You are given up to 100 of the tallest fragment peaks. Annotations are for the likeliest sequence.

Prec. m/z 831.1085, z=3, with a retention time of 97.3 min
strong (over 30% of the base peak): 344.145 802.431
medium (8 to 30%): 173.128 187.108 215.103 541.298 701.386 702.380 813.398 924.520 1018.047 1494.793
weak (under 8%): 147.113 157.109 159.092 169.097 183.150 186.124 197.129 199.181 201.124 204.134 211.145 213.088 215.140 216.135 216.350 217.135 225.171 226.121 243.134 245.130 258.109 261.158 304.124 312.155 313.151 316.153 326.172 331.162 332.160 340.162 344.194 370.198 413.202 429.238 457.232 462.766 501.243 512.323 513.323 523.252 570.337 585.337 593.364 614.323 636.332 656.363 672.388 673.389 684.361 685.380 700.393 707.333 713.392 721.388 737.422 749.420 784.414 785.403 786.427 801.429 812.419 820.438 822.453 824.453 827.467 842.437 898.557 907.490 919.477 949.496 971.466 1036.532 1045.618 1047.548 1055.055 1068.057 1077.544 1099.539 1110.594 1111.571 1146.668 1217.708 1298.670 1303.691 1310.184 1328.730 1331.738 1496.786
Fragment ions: 147.113: y1, 593.364: y5, 827.467: y7, 924.520: y8, 462.766: y8^2, 1110.594: y9, 1298.670: y11, 1494.793: y13, 1018.047: y18^2, 215.103: b2, 344.145: b3, 457.232: b4, 784.414: b14^2, 215.140: y4-17^2, 370.198: y6-17^2, 907.490: y8-17, 1077.544: b10-17, 187.108: a2, 316.153: a3, 313.151: int DSK-18, 326.172: int PLD, 331.162: int DSK, 332.160: int PAY, 413.202: int PLDS, 541.298: int PLDSK, 159.092: imm. W
Candidates:
#1 DVEIPLDSKPVSTWPAYFSIVK - highly likely, 90%
Chemical formula: C118H179N25O34 | Mass error: -0.4 ppm | Intensity explained: 35% | Cleavages seen: 10 of 21 | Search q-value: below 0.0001 | Organism: Bos taurus | Order taken from the database: D1-V2, P5-K9, P10-V11, S12-T13, A16-Y17, F18-V21

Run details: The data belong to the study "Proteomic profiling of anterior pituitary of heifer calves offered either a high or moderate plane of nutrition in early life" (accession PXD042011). Species sampled: Bos taurus. Sample conditions: material: anterior pituitary; treatment: high plane of nutrition; time: 21 weeks of age. Digestion was done with trypsin. Acquisition: HCD on Q Exactive HF.